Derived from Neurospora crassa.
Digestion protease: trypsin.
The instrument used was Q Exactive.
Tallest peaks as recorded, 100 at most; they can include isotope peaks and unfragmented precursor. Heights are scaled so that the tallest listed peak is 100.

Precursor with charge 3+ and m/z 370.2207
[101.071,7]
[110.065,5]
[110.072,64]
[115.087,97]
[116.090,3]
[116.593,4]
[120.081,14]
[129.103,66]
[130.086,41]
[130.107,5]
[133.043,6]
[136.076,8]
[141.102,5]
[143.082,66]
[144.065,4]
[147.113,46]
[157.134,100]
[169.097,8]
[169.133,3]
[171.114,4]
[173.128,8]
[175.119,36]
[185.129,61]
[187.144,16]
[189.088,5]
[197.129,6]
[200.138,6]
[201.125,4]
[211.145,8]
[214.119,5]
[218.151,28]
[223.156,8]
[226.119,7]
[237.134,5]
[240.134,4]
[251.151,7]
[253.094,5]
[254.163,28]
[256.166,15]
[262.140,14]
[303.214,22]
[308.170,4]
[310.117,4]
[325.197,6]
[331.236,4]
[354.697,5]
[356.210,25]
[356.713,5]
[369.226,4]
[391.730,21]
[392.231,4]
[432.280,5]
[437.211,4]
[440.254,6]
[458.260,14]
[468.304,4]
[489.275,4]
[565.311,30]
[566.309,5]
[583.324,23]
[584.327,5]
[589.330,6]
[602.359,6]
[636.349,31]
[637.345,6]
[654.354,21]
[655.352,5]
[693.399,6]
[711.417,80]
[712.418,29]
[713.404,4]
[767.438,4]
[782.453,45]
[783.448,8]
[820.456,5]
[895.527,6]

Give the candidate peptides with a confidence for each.
1) AAALAPRPVDK (secure)

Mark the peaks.
147.113 = y1, 262.140 = y2, 458.260 = y4, 711.417 = y6, 356.210 = y6++, 782.453 = y7, 391.730 = y7++, 143.082 = b2, 214.119 = b3, 129.103 = y1-H2O, 130.086 = y1-NH3, 440.254 = y4-H2O, 693.399 = y6-H2O, 115.087 = a2, 256.166 = int(AAL), 325.197 = int(APR), 565.311 = int(PRPVD), 116.090 = a2 isotope, 130.107 = y1-H2O isotope, 356.713 = y6++ isotope, 392.231 = y7++ isotope, 566.309 = int(PRPVD) isotope, 712.418 = y6 isotope